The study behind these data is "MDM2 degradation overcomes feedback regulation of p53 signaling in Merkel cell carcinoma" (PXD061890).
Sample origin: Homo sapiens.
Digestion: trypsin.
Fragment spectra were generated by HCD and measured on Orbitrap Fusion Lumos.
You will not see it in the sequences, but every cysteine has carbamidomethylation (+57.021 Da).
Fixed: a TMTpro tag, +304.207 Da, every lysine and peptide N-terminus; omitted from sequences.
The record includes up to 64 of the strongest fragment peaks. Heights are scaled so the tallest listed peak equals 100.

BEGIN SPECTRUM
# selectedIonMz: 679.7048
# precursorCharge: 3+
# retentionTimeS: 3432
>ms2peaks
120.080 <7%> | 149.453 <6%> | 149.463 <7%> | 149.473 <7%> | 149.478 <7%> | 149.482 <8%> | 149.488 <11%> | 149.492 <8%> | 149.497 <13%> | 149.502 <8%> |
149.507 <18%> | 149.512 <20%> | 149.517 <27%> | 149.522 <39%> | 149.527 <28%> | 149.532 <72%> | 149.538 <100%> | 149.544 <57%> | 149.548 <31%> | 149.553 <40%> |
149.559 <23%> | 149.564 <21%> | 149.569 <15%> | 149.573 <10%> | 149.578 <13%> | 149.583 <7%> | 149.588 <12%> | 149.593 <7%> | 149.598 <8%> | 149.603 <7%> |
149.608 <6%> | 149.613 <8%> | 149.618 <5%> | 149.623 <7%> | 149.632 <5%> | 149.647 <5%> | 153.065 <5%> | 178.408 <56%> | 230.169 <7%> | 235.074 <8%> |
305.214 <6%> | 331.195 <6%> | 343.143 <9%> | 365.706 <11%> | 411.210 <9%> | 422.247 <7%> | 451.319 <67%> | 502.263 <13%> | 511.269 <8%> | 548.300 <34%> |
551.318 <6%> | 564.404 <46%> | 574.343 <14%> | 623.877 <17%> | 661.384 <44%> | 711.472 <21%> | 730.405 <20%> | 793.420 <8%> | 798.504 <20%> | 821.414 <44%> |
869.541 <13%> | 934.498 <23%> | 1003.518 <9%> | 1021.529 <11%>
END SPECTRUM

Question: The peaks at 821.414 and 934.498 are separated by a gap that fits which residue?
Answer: The observed gap, 113.084, agrees with the residue mass of leucine or isoleucine (L/I), 113.084.

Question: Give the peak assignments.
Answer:
  451.32 y1 +K
  564.40 y2 +L
  711.47 y3 +F
  798.50 y4 +S
  869.54 y5 +A
  548.30 b3 +GGE
  661.38 b4 +L
  821.41 b5 +C
  934.50 b6 +L
  1021.53 b7 +S
  1003.52 b7-H2O
  793.42 a5
  120.08 imm(F)
  305.21 cleaved tag

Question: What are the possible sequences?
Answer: GGELCLSM(+15.99)ASFLK (confidence 99%)

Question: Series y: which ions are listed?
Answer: y1, y2, y3, y4 and y5.

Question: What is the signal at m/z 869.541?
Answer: m/z 869.541 is y5: the last 5 residues (ASFLK), charge 1+.